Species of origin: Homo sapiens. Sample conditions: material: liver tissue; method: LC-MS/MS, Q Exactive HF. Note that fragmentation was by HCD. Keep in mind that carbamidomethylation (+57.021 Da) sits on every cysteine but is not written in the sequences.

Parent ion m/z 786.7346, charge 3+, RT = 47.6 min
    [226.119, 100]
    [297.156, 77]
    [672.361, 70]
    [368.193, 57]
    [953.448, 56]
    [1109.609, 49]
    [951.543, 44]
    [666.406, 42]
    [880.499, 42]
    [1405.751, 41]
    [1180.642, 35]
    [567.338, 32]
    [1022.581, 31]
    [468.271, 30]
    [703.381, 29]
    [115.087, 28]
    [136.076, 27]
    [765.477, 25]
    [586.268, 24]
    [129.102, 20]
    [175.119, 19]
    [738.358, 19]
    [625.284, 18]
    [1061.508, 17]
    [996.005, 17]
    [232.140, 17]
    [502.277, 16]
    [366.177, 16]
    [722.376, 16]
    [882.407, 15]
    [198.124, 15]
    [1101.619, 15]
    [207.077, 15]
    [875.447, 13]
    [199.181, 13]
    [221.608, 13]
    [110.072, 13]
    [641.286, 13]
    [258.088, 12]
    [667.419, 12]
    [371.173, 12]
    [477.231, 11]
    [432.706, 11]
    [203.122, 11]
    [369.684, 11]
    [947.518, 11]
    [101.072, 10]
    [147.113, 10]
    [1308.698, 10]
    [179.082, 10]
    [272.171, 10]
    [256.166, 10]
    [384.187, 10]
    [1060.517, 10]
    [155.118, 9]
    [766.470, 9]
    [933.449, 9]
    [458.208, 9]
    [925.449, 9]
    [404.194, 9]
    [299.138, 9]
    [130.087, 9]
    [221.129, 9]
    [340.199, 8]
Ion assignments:
226.119  b2
297.156  b3
368.193  b4
953.448  b10
1109.609  y11
951.543  y9
666.406  y6
880.499  y8
1405.751  y14
1180.642  y12
567.338  y5
1022.581  y10
468.271  y4
703.381  y14^2
765.477  y7
586.268  PCLSGA internal
175.119  y1
738.358  b7
625.284  b6
996.005  y20^2
232.140  y2
882.407  b9
198.124  a2
110.072  H immonium
371.173  PCL internal
101.072  Q immonium
1308.698  y13
384.187  PQAS internal
458.208  PCLS internal
340.199  a4
Shortlist:
#1 PQAAPCLSGAPQASAADVVVVHGR | 99%
Mods: only the fixed ones | Intensity explained: 65% | Species: Homo sapiens | Neutral mass: 2357.182 Da